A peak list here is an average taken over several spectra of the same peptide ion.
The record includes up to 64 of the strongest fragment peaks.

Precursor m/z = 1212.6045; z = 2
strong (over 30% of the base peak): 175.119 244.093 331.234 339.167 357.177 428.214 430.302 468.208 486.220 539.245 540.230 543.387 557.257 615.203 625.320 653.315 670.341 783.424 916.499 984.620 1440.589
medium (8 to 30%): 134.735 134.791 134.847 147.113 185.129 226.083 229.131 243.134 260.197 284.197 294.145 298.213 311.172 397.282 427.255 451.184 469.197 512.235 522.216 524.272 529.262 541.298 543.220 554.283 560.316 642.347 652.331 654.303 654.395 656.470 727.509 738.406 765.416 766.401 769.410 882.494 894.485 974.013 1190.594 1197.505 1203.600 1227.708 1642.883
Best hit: GFSGEDATPALEGADVVLISAGVAR, carrying a sodium ion in place of a proton (+21.982 Da) at an undetermined site
Chance of being right: 0.90
Protein's organism: Escherichia coli
Peak annotations:
175.12	y1+
229.13	y2-NH3+
244.09	GAD internal
427.26	DVVL internal
560.32	y6+
615.20	b6+
974.01	y20++
984.62	y10+
1197.51	b12+
1203.60	prec-H2O++
1227.71	y13+
1440.59	b15+

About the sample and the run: Sample species: Escherichia coli. Fragmented using HCD.